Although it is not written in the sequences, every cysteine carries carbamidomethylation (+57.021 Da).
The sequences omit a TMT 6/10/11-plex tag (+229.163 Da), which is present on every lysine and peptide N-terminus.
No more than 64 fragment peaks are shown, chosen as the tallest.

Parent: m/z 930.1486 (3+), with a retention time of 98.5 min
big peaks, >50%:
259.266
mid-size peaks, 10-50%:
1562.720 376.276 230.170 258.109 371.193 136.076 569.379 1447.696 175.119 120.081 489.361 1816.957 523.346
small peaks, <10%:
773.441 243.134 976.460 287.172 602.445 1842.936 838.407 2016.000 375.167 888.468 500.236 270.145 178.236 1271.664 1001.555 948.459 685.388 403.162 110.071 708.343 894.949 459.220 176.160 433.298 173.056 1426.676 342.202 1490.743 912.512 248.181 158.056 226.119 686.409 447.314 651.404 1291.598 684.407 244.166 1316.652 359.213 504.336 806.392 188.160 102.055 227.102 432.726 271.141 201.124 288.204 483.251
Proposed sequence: EAYDREPELDNLLLDSYFK - probable
Formula: C121[13C]8H196N26[15N]2O40
Share of listed intensity explained: 31%
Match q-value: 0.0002
Species: Bacillus subtilis
Measured neutral mass: 2787.424 Da
Order not shown by the fragments: A2-D4, E6-D10, N11-L13
Peak labels:
ion	m/z
y1	376.28
tag ion	230.17
imm(Y)	136.08
b10	1447.70
imm(F)	120.08
y2	523.35
y4	773.44
b6-NH3	976.46
b15	2016.00
y5	888.47
y6	1001.56
b4	708.34
LLD internal	342.20
y3	686.41
b1	359.21
imm(E)	102.06
b5²⁺	432.73

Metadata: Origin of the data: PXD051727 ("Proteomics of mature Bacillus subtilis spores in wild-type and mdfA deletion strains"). Sampled organism(s): Bacillus subtilis PY79. Experimental condition: strain: PY79; material: mature spores; extract: high pH reversed-phase peptide fraction; fraction: 2. Proteins were proteolysed with trypsin. Analysis was carried out on Orbitrap Fusion.